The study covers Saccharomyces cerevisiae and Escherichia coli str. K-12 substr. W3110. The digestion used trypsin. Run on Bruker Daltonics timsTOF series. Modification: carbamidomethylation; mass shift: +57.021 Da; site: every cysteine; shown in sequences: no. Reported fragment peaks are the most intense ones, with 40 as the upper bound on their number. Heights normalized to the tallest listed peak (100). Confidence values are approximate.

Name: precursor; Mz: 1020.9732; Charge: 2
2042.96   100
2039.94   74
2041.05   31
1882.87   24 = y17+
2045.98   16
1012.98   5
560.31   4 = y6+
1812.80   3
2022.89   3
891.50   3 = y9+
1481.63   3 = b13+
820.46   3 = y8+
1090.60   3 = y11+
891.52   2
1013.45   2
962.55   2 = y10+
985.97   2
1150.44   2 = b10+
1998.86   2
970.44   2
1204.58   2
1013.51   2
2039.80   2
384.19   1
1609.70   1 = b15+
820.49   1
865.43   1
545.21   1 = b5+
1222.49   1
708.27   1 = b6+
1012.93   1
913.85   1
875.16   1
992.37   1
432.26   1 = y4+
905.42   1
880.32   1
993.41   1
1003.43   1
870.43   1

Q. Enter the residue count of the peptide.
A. 19 amino acid residues.

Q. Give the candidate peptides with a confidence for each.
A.
- ASPECYQDQAAFLGASIGR (99%)

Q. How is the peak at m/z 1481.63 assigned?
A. Ion b13+ is the peak at m/z 1481.63: the first 13 residues (ASPECYQDQAAFL), charge 1+.